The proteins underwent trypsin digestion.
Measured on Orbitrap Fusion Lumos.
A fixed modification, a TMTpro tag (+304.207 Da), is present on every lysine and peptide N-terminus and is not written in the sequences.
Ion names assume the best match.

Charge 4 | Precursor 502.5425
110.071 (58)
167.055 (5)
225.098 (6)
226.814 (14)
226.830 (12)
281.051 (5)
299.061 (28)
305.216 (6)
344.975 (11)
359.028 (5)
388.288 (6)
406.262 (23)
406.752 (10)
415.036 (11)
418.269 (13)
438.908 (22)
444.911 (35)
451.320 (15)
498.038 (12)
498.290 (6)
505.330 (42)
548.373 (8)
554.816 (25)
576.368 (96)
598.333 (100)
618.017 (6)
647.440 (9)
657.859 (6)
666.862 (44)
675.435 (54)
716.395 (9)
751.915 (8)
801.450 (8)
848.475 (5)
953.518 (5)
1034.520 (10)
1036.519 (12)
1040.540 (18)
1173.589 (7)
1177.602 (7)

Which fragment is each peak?
598.333	y8²⁺
576.368	b3
110.071	immonium H
675.435	b4
666.862	y9²⁺
505.330	b2
444.911	y9³⁺
554.816	y7²⁺
406.262	b1
451.320	y1
418.269	y4²⁺
498.038	parent-H2O⁴⁺
406.752	b5²⁺
716.395	y10²⁺
647.440	a4
801.450	y12²⁺
751.915	y11²⁺
548.373	a3
305.216	whole tag
225.098	int HS
657.859	y9-H2O²⁺
498.290	parent-NH3⁴⁺

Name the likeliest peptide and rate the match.
TVAVHSSADRDLK, probability 0.99

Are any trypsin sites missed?
Number missed: 1, directly after R10.